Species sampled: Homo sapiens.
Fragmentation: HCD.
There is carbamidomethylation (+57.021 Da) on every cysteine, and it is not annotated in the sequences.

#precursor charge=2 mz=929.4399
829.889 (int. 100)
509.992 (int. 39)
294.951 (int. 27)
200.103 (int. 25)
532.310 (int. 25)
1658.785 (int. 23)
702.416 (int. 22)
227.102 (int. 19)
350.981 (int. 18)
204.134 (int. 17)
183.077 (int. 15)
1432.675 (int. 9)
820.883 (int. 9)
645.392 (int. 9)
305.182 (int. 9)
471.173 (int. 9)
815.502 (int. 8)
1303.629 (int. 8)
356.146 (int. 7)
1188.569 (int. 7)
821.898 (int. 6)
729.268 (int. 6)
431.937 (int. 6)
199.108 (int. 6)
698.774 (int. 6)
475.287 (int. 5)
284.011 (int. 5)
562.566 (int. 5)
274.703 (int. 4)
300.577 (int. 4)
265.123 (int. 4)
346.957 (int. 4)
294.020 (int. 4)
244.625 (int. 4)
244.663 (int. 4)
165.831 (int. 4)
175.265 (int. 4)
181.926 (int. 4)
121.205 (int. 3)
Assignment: AQPEEDEEDLGIGGLTGK [0.99]
Species: Homo sapiens; Measured neutral mass: 1856.865 Da; Stretches of unproven order: A1-Q2, P3-E4, D6-D9, G14-L15, G17-K18
Ion assignments: 204.134 is y2 | 305.182 is y3 | 475.287 is y5 | 532.310 is y6 | 645.392 is y7 | 702.416 is y8 | 815.502 is y9 | 1303.629 is y13 | 1432.675 is y14 | 1658.785 is y16 | 829.889 is y16 2+ | 200.103 is b2 | 820.883 is y16-H2O 2+ | 183.077 is b2-NH3 | 199.108 is internal PE-CO | 227.102 is internal PE | 356.146 is internal PEE | 471.173 is internal PEED